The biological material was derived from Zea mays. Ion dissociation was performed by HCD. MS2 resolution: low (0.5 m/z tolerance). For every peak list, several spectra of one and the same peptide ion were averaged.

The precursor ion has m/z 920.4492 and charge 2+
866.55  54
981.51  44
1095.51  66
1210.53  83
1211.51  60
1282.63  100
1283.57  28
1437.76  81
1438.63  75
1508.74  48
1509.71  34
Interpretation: AFIAGVADDN(deam)GYGWAIAK - probable, 90%
Bond coverage: 4 of 17
Fragment matches: 1095.51 y10+, 1210.53 y11+, 1437.76 y14+, 1508.74 y15+, 1211.51 y11+ iso1